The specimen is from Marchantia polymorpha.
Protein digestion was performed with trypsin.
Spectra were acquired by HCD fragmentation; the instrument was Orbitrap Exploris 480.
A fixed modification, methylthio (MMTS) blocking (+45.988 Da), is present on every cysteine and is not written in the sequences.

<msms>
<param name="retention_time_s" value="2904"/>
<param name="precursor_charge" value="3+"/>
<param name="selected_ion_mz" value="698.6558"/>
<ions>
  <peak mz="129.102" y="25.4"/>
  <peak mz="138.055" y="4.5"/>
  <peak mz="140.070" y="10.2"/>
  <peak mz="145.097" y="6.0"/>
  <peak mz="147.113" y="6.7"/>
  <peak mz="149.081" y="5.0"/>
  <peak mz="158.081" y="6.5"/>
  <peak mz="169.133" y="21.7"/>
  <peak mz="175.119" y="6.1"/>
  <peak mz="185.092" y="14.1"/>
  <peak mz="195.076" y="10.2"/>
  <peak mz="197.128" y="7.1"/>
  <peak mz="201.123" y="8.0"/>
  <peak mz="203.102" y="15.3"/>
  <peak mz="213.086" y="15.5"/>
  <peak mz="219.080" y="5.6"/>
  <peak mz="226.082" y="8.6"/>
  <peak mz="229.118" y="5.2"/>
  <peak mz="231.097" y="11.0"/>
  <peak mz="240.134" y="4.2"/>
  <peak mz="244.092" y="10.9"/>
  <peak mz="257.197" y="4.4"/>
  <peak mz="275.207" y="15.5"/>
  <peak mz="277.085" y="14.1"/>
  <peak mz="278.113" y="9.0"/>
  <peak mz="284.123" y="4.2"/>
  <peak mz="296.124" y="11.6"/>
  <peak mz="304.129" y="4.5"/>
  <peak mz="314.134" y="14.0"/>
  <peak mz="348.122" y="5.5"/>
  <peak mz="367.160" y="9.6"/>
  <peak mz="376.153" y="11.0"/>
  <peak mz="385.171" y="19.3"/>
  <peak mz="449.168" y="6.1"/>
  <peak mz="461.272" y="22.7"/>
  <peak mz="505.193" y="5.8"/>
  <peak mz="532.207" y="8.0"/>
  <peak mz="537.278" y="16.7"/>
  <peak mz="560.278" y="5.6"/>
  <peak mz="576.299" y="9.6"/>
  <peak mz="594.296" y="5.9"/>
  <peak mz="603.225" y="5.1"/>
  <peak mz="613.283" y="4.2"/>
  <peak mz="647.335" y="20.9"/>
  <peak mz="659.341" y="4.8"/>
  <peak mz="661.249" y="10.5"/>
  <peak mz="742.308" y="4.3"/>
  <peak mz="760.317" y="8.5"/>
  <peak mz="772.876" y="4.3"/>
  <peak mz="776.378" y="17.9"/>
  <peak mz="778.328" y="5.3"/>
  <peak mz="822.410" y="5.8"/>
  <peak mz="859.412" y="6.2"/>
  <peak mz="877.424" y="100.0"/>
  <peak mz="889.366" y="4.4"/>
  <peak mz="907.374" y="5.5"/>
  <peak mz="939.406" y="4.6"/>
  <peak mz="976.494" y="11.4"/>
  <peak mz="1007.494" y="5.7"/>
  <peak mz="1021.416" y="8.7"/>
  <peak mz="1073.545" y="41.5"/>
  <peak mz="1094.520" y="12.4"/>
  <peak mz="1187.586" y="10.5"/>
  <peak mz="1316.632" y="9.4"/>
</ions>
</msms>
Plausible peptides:
1) ETTAM[+15.9949]EVENPVTEADGEKK, probability 0.99
Precursor mass error: -0.7 ppm | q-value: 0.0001 | From protein: Nucleolar protein 56 (AXG93_2415s1090, A0A176VUP9) | Organism: Marchantia polymorpha
Ion assignments: y1-18 129.10, y1 147.11, internal PV-28 169.13, internal PV 197.13, internal VT 201.12, a2 203.10, b2-18 213.09, internal AM[+15.9949] 219.08, internal EN-18 226.08, internal EV 229.12, b2 231.10, internal EN 244.09, y2-18 257.20, y2 275.21, internal M[+15.9949]E 277.09, b3-18 314.13, internal AM[+15.9949]E 348.12, internal M[+15.9949]EV 376.15, b4-18 385.17, internal TAM[+15.9949]E 449.17, y4 461.27, internal M[+15.9949]EVE 505.19, b5-18 532.21, y10^2+ 537.28, y5 576.30, y11^2+ 594.30, internal PVTEAD 613.28, y6 647.34, b6-18 661.25, b7-18 760.32, y14^2+ 772.88, y7 776.38, b7 778.33, y8-18 859.41, y8 877.42, b8-18 889.37, b8 907.37, y9 976.49, b9 1021.42, y10 1073.55, y11 1187.59, y12 1316.63